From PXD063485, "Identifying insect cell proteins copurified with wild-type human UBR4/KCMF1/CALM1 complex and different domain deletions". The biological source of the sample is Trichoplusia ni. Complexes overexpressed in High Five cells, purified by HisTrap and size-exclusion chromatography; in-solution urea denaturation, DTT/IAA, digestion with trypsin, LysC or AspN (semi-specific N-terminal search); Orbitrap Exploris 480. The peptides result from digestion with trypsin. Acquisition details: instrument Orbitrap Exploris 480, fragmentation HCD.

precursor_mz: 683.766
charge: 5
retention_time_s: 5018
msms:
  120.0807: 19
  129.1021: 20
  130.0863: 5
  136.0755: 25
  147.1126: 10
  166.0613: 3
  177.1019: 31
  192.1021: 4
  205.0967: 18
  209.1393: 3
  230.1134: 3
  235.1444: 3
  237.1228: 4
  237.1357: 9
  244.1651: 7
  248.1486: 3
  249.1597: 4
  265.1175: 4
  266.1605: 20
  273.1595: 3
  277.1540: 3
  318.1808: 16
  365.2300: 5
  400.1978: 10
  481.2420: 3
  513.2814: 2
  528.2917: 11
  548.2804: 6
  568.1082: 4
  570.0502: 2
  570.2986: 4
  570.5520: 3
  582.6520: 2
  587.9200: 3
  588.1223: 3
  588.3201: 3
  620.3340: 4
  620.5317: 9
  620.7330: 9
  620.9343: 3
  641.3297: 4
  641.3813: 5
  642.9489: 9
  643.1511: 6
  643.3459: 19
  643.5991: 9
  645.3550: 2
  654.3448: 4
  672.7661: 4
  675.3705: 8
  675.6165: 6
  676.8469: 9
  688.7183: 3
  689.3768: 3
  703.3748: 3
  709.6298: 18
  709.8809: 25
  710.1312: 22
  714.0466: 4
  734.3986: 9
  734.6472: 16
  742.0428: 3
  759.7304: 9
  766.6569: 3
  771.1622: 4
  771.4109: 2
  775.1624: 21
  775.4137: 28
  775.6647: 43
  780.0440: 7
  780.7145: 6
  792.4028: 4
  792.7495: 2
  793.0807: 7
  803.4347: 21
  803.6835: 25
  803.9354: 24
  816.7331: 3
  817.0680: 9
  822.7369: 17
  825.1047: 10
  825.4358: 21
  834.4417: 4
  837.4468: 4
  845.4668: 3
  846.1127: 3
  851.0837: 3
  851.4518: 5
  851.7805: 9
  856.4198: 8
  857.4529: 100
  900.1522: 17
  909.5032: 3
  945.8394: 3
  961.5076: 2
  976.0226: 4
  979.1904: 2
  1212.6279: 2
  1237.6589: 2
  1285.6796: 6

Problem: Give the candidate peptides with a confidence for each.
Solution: GFIYVHKPPVHIRFEEIASVNFARGGASSTK, probability 99%

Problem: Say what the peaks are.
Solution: 857.4529 y24(3+), 177.1019 a2, 136.0755 Y immonium, 825.4358 y23(3+) M+1, 129.1021 y1-H2O, 643.3459 y29(5+) M+2, 120.0807 F immonium, 205.0967 b2, 900.1522 y25(3+), 318.1808 b3, 528.2917 internal YVHK, 147.1126 y1, 400.1978 internal YVH, 825.1047 y23(3+), 759.7304 y21(3+), 620.7330 y28(5+) M+2, 642.9489 y29(5+), 676.8469 y14(2+), 620.5317 y28(5+) M+1, 793.0807 y22(3+) M+1, 643.1511 y29(5+) M+1, 548.2804 y11(2+), 1285.6796 y24(2+), 365.2300 internal VHK, 130.0863 y1-NH3, 620.3340 y28(5+), 641.3297 y13(2+), 834.4417 y9, 714.0466 y20(3+), 481.2420 b4, 945.8394 y26(3+), 620.9343 y28(5+) M+3, 845.4668 b7, 792.7495 y22(3+), 513.2814 internal IYVH